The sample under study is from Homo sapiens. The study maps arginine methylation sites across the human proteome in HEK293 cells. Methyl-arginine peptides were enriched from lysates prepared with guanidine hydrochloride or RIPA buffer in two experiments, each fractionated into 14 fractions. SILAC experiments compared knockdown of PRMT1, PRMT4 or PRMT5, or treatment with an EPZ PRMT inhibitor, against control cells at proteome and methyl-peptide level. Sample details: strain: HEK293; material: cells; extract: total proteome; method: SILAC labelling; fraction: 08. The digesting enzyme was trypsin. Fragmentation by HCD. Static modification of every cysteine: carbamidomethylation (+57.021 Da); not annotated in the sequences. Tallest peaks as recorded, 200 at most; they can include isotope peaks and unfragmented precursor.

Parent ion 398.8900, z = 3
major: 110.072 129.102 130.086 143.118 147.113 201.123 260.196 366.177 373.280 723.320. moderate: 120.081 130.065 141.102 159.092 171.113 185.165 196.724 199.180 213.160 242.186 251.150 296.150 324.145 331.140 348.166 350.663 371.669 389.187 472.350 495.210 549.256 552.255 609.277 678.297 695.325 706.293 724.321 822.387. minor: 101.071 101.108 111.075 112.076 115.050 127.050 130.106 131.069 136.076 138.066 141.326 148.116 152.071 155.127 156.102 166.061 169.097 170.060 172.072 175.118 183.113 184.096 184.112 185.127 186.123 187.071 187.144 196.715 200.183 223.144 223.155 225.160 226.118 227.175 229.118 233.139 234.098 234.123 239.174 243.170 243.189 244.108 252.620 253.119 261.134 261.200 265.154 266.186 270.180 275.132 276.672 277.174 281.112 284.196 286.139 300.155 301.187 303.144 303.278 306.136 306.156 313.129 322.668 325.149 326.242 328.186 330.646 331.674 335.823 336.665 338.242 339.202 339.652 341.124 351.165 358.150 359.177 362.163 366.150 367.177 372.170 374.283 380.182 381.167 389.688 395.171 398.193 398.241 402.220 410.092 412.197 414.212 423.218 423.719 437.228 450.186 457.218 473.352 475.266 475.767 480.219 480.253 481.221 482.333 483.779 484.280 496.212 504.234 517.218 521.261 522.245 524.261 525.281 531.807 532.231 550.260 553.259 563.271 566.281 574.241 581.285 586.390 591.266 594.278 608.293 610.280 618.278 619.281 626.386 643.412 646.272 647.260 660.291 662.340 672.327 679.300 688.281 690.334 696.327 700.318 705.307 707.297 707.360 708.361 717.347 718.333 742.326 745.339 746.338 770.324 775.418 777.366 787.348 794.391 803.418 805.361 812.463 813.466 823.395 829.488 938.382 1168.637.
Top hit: DLHWGNVLLK
Estimated confidence: probable, 90%
Next best: n/a
Chemical formula: C56H87N15O14 | Calculated monoisotopic mass: 1193.6557 Da | Precursor error: -6.3 ppm | Bonds covered: 8 of 9
Explained peaks: imm K = 101.108 | imm H = 110.072 | imm H isotope = 111.075 | y(1)-18 = 129.102 | y(1)-17 = 130.086 | y(1)-18 isotope = 130.106 | y(1) = 147.113 | y(1) isotope = 148.116 | imm W = 159.092 | int(GN) = 172.072 | int(VL-28) = 185.165 | y(3)^2+ = 187.144 | int(LL-28) = 199.180 | int(LL-28) isotope = 200.183 | a(2) = 201.123 | int(VL) = 213.160 | int(LH-28) = 223.155 | int(LL) = 227.175 | b(2) = 229.118 | y(2)-18 = 242.186 | y(2)-17 = 243.170 | y(2)-18 isotope = 243.189 | int(WG) = 244.108 | int(LH) = 251.150 | y(2) = 260.196 | y(2) isotope = 261.200 | int(HW-28) = 296.150 | int(HW) = 324.145 | int(HW) isotope = 325.149 | int(VLL) = 326.242 | b(3)-18 = 348.166 | int(WGN) = 358.150 | b(6)^2+ = 362.163 | b(3) = 366.177 | b(3) isotope = 367.177 | y(3) = 373.280 | y(3) isotope = 374.283 | int(HWG) = 381.167 | int(LHW) = 437.228 | int(WGNV) = 457.218 | y(4) = 472.350 | y(4) isotope = 473.352 | y(8)-17^2+ = 475.266 | y(8)-17^2+ isotope = 475.767 | y(8)^2+ = 483.779 | y(8)^2+ isotope = 484.280 | int(HWGN) = 495.210 | int(HWGN) isotope = 496.212 | a(4) = 524.261 | y(9)-17^2+ = 531.807 | b(4) = 552.255 | b(4) isotope = 553.259 | a(5) = 581.285 | y(5) = 586.390 | b(5)-18 = 591.266 | b(5) = 609.277 | b(5) isotope = 610.280 | y(6)-17 = 626.386 | y(6) = 643.412 | a(6) = 695.325 | a(6) isotope = 696.327 | b(6)-18 = 705.307 | b(6)-17 = 706.293 | b(6)-17 isotope = 707.297 | b(6) = 723.320 | b(6) isotope = 724.321 | a(7) = 794.391 | b(7)-17 = 805.361 | y(7)-17 = 812.463 | y(7)-17 isotope = 813.466 | b(7) = 822.387 | b(7) isotope = 823.395 | y(7) = 829.488